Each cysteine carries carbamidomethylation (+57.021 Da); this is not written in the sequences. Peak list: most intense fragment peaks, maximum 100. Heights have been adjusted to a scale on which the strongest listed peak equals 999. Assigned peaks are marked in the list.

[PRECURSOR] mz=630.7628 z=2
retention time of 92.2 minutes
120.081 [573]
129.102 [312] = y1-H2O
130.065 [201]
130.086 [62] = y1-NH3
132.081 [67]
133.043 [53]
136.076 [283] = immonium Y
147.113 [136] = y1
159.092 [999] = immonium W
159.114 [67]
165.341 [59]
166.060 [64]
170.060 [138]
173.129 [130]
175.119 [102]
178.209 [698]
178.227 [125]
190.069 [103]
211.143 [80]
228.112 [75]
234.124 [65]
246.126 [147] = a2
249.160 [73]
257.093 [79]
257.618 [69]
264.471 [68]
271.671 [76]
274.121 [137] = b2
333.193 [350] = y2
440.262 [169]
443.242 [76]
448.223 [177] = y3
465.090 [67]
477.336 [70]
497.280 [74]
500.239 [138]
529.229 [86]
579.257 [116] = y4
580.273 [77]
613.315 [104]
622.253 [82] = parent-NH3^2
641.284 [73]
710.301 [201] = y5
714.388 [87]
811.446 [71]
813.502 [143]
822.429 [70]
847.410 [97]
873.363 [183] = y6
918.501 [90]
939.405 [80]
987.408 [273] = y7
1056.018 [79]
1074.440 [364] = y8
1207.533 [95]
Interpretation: WSNYMMDWK (99%)
Molecular formula: C58H77N13O15S2
Theoretical neutral mass: 1259.5104 Da
Bonds covered: 8 of 8
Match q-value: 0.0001
Measured neutral mass: 1259.511 Da
Order not shown by the fragments: none

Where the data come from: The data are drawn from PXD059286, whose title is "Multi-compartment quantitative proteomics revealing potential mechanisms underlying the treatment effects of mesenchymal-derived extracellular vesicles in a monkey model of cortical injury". The sample originates from Macaca mulatta. Recorded for this sample: material: depleted plasma; health: cortical injury of primary motor cortex; time: 14 days after injury (before second infusion). Digestion enzyme: trypsin. Spectra were recorded on Orbitrap Fusion Lumos using HCD fragmentation.